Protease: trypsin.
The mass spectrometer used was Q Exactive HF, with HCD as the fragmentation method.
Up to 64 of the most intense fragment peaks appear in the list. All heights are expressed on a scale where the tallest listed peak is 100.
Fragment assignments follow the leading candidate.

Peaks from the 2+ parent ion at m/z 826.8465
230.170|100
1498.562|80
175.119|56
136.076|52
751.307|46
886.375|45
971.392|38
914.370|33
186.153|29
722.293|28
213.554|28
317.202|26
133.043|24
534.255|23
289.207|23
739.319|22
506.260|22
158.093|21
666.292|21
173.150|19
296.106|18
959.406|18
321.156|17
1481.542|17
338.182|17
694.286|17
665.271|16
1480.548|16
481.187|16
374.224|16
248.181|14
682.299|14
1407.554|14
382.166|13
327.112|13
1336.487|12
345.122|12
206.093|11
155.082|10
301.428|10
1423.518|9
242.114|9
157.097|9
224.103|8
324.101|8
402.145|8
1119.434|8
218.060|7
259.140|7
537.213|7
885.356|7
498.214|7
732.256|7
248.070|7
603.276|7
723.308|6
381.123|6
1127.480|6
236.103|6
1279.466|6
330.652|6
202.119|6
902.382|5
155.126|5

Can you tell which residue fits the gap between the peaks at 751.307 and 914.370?
It works out to 163.063, which fits tyrosine (Y) (residue mass 163.063).

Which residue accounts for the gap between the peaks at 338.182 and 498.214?
The separation is 160.032, consistent with cysteine (C) with carbamidomethylation at residue mass 160.031.

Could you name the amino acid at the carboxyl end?
It is arginine (R).

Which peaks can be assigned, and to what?
C(cam) immonium 133.043, Y immonium 136.076, int GP 155.082, y1-NH3 158.093, y1 175.119, int GC(cam) 218.060, int GPS-H2O 224.103, whole tag 230.170, int GPS 242.114, int SC(cam) 248.070, a1 289.207, int C(cam)Y-CO 296.106, b1 317.202, y2-NH3 321.156, int C(cam)Y 324.101, int PSC(cam)-H2O 327.112, y2 338.182, int PSC(cam) 345.122, b2 374.224, int C(cam)GY 381.123, int GPSC(cam) 402.145, y3-NH3 481.187, y3 498.214, a3 506.260, b3 534.255, y5-NH3 665.271, a4 666.292, y5 682.299, b4 694.286, y6-NH3 722.293, a5 723.308, y6 739.319, b5 751.307, y7-NH3 885.356, a6 886.375, y7 902.382, b6 914.370, y8 959.406, b7 971.392, y9 1119.434, y10 1279.466, y11 1336.487

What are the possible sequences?
* (tmt)-SGC(cam)C(cam)GYGPSC(cam)YR: firm, 99%